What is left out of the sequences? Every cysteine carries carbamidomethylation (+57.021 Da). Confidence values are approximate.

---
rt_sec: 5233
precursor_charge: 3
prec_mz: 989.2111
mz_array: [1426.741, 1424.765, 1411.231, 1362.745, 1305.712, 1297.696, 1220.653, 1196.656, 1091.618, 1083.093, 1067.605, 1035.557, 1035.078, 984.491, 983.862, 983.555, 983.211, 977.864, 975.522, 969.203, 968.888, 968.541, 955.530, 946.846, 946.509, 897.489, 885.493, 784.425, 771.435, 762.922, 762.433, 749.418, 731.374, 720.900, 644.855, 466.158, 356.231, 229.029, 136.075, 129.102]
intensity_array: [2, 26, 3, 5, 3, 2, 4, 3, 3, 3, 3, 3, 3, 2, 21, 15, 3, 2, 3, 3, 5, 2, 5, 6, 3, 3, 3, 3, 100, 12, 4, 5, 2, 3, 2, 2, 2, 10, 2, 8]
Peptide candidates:
  KNLGLEELGIELDPRGRIPVNTRFQT	90%
Calculated monoisotopic mass: 2964.6145 Da
Share of listed intensity explained: 66%
Backbone bonds with an ion: 8 of 25
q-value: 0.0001
From protein: Dihydrolipoyl dehydrogenase, mitochondrial (DLD, P09622)
Protein's organism: Homo sapiens
Neutral mass: 2964.611 Da
What each peak is: 356.231 -> b3 | 644.855 -> y11++ | 762.433 -> y13-H2O++ | 762.922 -> y13-NH3++ | 771.435 -> y13++ | 784.425 -> b7 | 885.493 -> y15++ | 897.489 -> b8 | 983.211 -> p-H2O+++ | 983.555 -> p-NH3+++ | 1035.078 -> y18++ | 1067.605 -> b10 | 1083.093 -> y19-NH3++ | 1091.618 -> y19++ | 1196.656 -> b11 | 1220.653 -> y21++ | 1305.712 -> y23++ | 1424.765 -> b13

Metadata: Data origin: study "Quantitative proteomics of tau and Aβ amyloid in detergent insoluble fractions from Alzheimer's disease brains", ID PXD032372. The material is from Homo sapiens. Conditions of this sample: material: frontal cortex; clinical group: Alzheimer's disease. Enzymatic digestion was performed using Lys-N. Fragmentation was carried out by HCD, with Orbitrap Eclipse as the instrument.